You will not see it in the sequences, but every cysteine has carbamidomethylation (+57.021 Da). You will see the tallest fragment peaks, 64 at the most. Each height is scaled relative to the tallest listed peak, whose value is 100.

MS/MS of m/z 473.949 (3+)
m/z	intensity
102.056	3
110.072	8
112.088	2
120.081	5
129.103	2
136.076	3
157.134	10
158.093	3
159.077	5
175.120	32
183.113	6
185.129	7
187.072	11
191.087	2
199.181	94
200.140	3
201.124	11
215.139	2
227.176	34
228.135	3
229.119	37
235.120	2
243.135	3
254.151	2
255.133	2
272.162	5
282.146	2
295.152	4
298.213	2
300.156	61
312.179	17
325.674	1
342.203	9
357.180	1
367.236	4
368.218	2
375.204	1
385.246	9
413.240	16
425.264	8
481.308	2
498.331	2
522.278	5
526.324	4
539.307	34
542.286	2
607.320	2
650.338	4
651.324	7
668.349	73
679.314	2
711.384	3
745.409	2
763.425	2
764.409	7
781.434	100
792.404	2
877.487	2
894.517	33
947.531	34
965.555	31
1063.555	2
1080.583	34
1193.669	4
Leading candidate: LLLDALLENLHR (0.99)
Modified residues: none
Molecular formula: C64H110N18O18
Calculated mass: 1418.8245 Da
Intensity explained: 88%
Bond coverage: 10 of 11
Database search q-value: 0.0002
Stretches of unproven order: none
Identified fragments: 102.056 imm(E) | 110.072 imm(H) | 112.088 imm(R-NH3) | 157.134 internal AL-CO | 158.093 y1-NH3 | 159.077 internal DA-CO | 175.120 y1 | 185.129 internal AL | 187.072 internal DA | 199.181 a2 | 200.140 internal NL-CO | 201.124 internal LD-CO | 215.139 internal LE-CO | 227.176 b2 | 228.135 internal NL | 229.119 internal LD | 243.135 internal LE | 295.152 y2-NH3 | 298.213 internal ALL | 300.156 internal LDA | 312.179 y2 | 325.674 y5-H2O(2+) | 342.203 internal LLD | 357.180 internal LEN | 413.240 internal LLDA | 425.264 y3 | 498.331 a5 | 522.278 y4-NH3 | 526.324 b5 | 539.307 y4 | 650.338 y5-H2O | 651.324 y5-NH3 | 668.349 y5 | 763.425 y6-H2O | 764.409 y6-NH3 | 781.434 y6 | 877.487 y7-NH3 | 894.517 y7 | 965.555 y8 | 1063.555 y9-NH3 | 1080.583 y9 | 1193.669 y10

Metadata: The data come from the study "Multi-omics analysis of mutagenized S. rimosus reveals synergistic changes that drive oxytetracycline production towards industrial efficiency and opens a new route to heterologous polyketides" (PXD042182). Sample from Streptomyces rimosus subsp. rimosus. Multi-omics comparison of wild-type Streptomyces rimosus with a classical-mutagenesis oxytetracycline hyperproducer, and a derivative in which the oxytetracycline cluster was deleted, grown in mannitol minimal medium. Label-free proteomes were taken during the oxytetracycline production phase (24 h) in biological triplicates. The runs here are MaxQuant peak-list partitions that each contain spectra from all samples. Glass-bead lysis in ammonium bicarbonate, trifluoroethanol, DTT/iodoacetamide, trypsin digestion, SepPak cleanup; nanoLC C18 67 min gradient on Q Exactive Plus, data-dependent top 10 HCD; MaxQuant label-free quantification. Recorded for this sample: material: cells. Proteolysis was carried out with trypsin. The peak lists were processed by MaxQuant, which moves fragments of known charge to their 1+ m/z.